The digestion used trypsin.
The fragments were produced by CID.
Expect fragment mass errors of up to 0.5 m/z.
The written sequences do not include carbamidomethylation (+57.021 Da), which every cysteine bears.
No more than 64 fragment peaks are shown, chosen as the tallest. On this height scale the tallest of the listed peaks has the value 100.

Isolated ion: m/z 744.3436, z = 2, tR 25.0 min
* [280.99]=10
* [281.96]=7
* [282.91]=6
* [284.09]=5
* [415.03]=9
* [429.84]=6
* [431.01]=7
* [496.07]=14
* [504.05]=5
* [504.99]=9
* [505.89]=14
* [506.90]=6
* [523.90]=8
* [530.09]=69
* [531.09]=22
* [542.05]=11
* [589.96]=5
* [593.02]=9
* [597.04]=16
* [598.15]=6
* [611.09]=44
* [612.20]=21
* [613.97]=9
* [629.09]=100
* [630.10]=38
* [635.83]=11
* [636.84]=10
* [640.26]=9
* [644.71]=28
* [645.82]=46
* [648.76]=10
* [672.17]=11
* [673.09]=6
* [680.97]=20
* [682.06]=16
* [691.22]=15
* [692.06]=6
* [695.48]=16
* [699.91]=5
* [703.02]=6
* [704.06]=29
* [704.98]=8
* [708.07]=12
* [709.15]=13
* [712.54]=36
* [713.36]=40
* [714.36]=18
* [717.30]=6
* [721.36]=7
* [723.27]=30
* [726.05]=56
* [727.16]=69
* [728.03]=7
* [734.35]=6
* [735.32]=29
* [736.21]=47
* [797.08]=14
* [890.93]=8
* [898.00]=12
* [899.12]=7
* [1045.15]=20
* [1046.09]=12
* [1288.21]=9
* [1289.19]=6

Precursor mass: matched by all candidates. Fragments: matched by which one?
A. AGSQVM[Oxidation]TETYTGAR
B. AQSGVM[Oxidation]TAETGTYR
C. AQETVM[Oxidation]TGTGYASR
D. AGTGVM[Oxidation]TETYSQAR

B. Counting the matched b and y ions gives 7 for A, 12 for B, 6 for C and 2 for D.

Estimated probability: 0.99
Peak annotations:
  415.03 a5
  496.07 y4
  589.96 b6
  597.04 y5
  598.15 y5 isotope
  644.71 y12^2
  691.22 b7
  692.06 b7 isotope
  708.07 y6-H2O
  709.15 y6-NH3 or y13^2
  726.05 y6
  735.32 p-H2O^2
  736.21 p-NH3^2
  797.08 y7
  890.93 b9
  898.00 y8
  899.12 y8 isotope
  1045.15 y9
  1046.09 y9 isotope
  1288.21 y12
  1289.19 y12 isotope